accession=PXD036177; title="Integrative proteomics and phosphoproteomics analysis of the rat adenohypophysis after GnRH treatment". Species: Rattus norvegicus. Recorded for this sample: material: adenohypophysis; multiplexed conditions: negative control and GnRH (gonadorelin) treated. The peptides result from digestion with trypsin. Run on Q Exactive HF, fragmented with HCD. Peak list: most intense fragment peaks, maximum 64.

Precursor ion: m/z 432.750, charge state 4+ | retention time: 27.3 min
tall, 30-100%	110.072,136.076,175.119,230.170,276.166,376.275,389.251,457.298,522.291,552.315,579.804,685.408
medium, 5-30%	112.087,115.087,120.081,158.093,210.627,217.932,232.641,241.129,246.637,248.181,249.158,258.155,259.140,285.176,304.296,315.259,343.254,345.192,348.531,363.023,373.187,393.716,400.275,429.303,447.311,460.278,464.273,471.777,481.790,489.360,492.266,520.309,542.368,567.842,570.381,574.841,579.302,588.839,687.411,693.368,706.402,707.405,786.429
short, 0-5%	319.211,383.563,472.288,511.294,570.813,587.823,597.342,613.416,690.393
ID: [+229.1629]-LGGLDTRPHYITR
Conf.: 0.99
Modified residues: a TMT 6/10/11-plex tag on the N-terminus; Formula: C74[13C]4H127N22[15N]O21; Bond coverage: 11 of 12; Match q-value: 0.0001; Protein's organism: Rattus norvegicus
Peaks accounted for: 110.072 [immonium H] | 112.087 [immonium R-NH3] | 136.076 [immonium Y] | 158.093 [y1-NH3] | 175.119 [y1] | 230.170 [intact tag] | 258.155 [y2-H2O] | 259.140 [y2-NH3] | 276.166 [y2] | 315.259 [a1] | 343.254 [b1] | 345.192 [y5++] | 348.531 [y8+++] | 389.251 [y3] | 393.716 [y6++] | 400.275 [b2] | 429.303 [a3] | 457.298 [b3] | 471.777 [b7++] | 492.266 [int(TRPH)] | 520.309 [b8++] | 522.291 [y8++] | 552.315 [y4] | 570.381 [b4] | 579.804 [y9++] | 588.839 [b9++] | 685.408 [b5] | 693.368 [y12++] | 786.429 [y6]